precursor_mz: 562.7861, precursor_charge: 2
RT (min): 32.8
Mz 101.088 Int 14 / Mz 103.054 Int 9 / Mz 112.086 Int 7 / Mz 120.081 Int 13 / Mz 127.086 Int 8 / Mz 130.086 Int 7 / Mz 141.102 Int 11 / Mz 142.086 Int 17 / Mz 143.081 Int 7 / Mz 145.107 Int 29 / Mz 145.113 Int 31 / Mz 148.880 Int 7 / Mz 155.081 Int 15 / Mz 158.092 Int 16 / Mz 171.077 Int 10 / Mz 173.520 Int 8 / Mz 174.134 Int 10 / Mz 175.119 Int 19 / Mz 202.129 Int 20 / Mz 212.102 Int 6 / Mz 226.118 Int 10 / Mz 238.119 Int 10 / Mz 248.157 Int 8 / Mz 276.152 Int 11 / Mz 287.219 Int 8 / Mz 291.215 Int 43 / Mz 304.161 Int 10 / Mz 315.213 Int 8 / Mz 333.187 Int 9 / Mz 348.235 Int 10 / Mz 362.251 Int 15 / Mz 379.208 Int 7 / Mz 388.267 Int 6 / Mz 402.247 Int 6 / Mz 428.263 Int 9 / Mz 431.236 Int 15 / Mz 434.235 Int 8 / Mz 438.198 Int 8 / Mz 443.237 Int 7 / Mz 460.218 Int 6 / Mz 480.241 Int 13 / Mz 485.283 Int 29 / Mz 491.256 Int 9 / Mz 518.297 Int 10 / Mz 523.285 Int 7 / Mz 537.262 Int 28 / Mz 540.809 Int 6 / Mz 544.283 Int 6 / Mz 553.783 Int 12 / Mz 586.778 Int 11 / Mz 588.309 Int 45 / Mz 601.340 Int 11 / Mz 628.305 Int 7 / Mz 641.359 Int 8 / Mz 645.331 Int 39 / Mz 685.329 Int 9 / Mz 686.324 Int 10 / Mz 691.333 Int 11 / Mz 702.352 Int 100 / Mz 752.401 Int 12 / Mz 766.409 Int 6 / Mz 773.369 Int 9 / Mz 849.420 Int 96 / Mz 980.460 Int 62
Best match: (itraq4)-MFGGPGTASR
Probability: 99%
Elemental formula: C45[13C]3H77N14[15N]O14S; Matched intensity: 48%; Bond coverage: 8 of 9; Source protein: Vimentin (VIM, P08670); Location: 14-23; Measured neutral mass: 1123.558 Da
Assignments: immonium R-NH3 (112.086) | immonium F (120.081) | int(GP-CO) (127.086) | int(GP) (155.081) | y_1-NH3 (158.092) | y_1 (175.119) | int(GGP) (212.102) | a_1 (248.157) | b_1 (276.152) | y_3 (333.187) | y_4 (434.235) | b_3 (480.241) | y_5 (491.256) | b_4 (537.262) | p-H2O²⁺ (553.783) | y_6 (588.309) | y_7-NH3 (628.305) | y_7 (645.331) | y_8-NH3 (685.329) | b_6 (691.333) | y_8 (702.352) | y_9 (849.420)

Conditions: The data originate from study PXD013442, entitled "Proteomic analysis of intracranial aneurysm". Sample from Homo sapiens. Sample details: material: brain vessel tissue; groups in itraq mix: control and three intracranial aneurysm subgroups (pooled). The protease used was trypsin. Peptides were fragmented with HCD and the spectra were recorded on LTQ Orbitrap.